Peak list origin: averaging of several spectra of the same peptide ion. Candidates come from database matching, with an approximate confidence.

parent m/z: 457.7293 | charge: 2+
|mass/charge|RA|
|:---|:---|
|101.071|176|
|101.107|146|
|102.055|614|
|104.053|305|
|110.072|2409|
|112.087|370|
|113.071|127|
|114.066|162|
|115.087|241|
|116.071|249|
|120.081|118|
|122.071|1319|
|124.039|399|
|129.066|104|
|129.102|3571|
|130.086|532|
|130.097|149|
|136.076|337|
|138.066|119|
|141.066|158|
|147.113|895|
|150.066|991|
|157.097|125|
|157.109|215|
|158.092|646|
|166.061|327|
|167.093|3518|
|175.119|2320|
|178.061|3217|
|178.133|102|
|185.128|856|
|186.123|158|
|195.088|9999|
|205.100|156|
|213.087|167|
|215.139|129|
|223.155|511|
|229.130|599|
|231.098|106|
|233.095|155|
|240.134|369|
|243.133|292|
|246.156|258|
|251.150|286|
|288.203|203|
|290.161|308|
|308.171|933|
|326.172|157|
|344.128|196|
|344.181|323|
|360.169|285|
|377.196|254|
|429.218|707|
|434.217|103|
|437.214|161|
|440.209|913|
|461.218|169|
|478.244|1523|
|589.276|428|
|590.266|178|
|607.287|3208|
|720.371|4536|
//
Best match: GHIETMAR - 0.99
Modified residues: none | Elemental formula: C37H63N13O12S | Calculated mass: 913.4440 Da | Bond coverage: 7 of 7 | Stretches of unproven order: none
Ion assignments: 195.088 (b2), 720.371 (y6), 167.093 (a2), 607.287 (y5), 110.072 (imm. H), 175.119 (y1), 478.244 (y4), 308.171 (b3), 429.218 (y7(2+)), 158.092 (y1-NH3), 102.055 (imm. E), 229.130 (y2-NH3), 223.155 (int(HI-CO)), 589.276 (y5-H2O), 112.087 (imm. R-NH3), 344.181 (int(IET)), 290.161 (b3-H2O), 104.053 (imm. M), 243.133 (int(IE)), 251.150 (int(HI)), 360.169 (y3-NH3), 246.156 (y2), 377.196 (y3), 157.109 (y1-H2O), 590.266 (y5-NH3), 461.218 (y4-NH3), 213.087 (int(ET-H2O)), 437.214 (b4), 326.172 (int(IET-H2O)), 205.100 (int(TM-CO)), 233.095 (int(TM)), 215.139 (int(IE-CO)), 231.098 (int(ET))

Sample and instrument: The biological material was derived from Escherichia coli. The experiment used HCD for fragmentation.